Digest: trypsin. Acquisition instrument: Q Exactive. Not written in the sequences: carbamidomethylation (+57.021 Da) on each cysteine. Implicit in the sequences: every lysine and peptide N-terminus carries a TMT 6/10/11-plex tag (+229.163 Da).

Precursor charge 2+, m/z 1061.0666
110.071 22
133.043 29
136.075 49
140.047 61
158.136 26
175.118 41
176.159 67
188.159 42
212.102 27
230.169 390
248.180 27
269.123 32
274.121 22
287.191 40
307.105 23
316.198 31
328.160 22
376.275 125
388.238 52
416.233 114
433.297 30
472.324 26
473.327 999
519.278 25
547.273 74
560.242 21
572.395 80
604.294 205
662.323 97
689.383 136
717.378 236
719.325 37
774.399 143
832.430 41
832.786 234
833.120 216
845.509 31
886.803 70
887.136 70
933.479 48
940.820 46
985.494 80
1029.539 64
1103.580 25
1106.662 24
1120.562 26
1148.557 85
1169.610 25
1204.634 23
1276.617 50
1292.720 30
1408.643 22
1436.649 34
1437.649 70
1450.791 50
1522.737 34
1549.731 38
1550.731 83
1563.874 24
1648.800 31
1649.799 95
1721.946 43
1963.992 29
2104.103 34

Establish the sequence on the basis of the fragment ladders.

In neutral form, the 2+ precursor at m/z 1061.0666 has a mass of 2120.119 Da.

y ions in order from the C-terminus, measured from water plus a proton (19.018):
y1 376.275: +357.257 = K(+229.16)
y2 473.327: +97.052 = P
y3 572.395: +99.068 = V
y5 845.509: +273.114 = possibly C(+57.02) + L/I, or S + W (order not shown)
Remaining mass between the last y ion and MH+: 1275.62 = a stretch of undetermined residues

Series: b; read from: N-terminus; start: a proton (1.007):
b1 287.191: +286.184 = G with the terminal +229.16
b2 416.233: +129.042 = E
b3 547.273: +131.040 = M
b4 604.294: +57.021 = G
b5 717.378: +113.084 = L/I
b6 774.399: +57.021 = G
b8 985.494: +211.095 = possibly N + P (order not shown)
b9 1148.557: +163.063 = Y
b10 1276.617: +128.060 = Q
b11 1436.649: +160.032 = C(+57.02)
b12 1549.731: +113.082 = L/I
b13 1648.800: +99.069 = V
Gap between the last b ion and the whole peptide (MH+, less water): 454.32 = possibly K(+229.16) + P (order not shown)

Combined: GEMGLG{211.095}YQCLVPK. These steps give only the mass of each gap. Mass does not tell L from I, so L stands for either.

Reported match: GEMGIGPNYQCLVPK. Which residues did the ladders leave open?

- PN: calculated 211.096, observed 211.095
Calculated mass 2120.116 Da; observed 2120.119 Da.

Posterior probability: 0.99
Explained peaks: 473.327 is y(2), 230.169 is whole tag, 717.378 is b(5), 604.294 is b(4), 774.399 is b(6), 689.383 is a(5), 376.275 is y(1), 416.233 is b(2), 1148.557 is b(9), 985.494 is b(8), 572.395 is y(3), 547.273 is b(3), 388.238 is a(2), 1276.617 is b(10), 136.075 is Imm-Y, 287.191 is b(1), 1549.731 is b(12), 1436.649 is b(11), 269.123 is internal-GPN, 845.509 is y(5), 1648.800 is b(13), 133.043 is Imm-C(cam), 212.102 is internal-PN, 1120.562 is a(9), 519.278 is a(3), 1408.643 is a(11), 274.121 is internal-CL